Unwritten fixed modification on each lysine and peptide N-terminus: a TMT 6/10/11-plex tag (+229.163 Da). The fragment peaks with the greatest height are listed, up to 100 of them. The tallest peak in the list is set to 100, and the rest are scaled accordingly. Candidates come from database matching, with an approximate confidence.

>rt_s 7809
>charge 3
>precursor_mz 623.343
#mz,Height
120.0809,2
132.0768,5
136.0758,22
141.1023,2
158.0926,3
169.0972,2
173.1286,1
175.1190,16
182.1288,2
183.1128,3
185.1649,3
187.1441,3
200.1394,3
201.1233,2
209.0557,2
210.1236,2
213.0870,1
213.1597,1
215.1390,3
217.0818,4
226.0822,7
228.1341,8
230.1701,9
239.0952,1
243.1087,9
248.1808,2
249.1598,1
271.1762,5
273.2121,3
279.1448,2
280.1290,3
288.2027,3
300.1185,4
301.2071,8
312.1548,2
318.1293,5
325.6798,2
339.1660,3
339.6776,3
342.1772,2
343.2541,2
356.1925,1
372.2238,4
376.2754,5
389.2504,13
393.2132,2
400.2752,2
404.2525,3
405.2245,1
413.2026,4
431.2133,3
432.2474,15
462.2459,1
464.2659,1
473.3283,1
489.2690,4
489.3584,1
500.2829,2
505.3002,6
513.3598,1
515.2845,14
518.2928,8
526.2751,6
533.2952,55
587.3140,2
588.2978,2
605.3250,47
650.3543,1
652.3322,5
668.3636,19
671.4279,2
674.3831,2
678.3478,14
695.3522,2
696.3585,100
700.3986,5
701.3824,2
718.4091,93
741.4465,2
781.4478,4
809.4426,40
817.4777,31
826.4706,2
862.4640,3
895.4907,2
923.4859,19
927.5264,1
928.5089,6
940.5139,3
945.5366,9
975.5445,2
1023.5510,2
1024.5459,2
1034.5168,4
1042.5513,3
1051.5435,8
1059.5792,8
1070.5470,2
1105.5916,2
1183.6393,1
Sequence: AMTYLNQVISETLR (confidence 0.99)
PTMs: only the fixed ones | Chemical formula: C79[13C]4H139N20[15N]O25S | Monoisotopic mass: 1867.0076 Da | Share of listed intensity explained: 87% | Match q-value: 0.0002 | From protein: Cytochrome P450 6a2 (Cyp6a2, P33270) | Residues: 358-371 | Organism: Drosophila melanogaster | Observed mass: 1867.007 Da
Annotated peaks: 175.1190 (y1), 288.2027 (y2), 389.2504 (y3), 518.2928 (y4), 605.3250 (y5), 718.4091 (y6), 817.4777 (y7), 945.5366 (y8), 1059.5792 (y9), 668.3636 (y11^2), 301.2071 (b1), 432.2474 (b2), 533.2952 (b3), 696.3585 (b4), 809.4426 (b5), 923.4859 (b6), 1051.5435 (b7), 158.0926 (y1-NH3), 271.1762 (y2-NH3), 372.2238 (y3-NH3), 500.2829 (y4-H2O), 587.3140 (y5-H2O), 588.2978 (y5-NH3), 700.3986 (y6-H2O), 701.3824 (y6-NH3), 927.5264 (y8-H2O), 928.5089 (y8-NH3), 464.2659 (y8-H2O^2), 1042.5513 (y9-NH3), 515.2845 (b3-H2O), 678.3478 (b4-H2O), 1034.5168 (b7-NH3), 273.2121 (a1), 404.2525 (a2), 505.3002 (a3), 781.4478 (a5), 895.4907 (a6), 1023.5510 (a7), 173.1286 (internal IS-CO), 183.1128 (internal IS-H2O), 185.1649 (internal VI-CO), 187.1441 (internal TL-CO), 200.1394 (internal LN-CO), 201.1233 (internal IS), 213.1597 (internal VI), 215.1390 (internal TL), 217.0818 (internal SE), 228.1341 (internal LN), 243.1087 (internal NQ), 300.1185 (internal SET-H2O), 318.1293 (internal SET), 342.1772 (internal NQV), 356.1925 (internal LNQ), 431.2133 (internal ISET), 136.0758 (Y immonium), 230.1701 (cleaved tag), 1024.5459 (a7 iso1)

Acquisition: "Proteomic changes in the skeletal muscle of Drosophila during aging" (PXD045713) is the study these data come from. The sample was obtained from Drosophila melanogaster. Sample details: run type: fraction series; strain: w1118; material: thorax (skeletal muscle), male; mixed conditions: age 1 week and 8 weeks; fraction: 15. For digestion, trypsin was used. Which instrument and fragmentation? Orbitrap Fusion and HCD.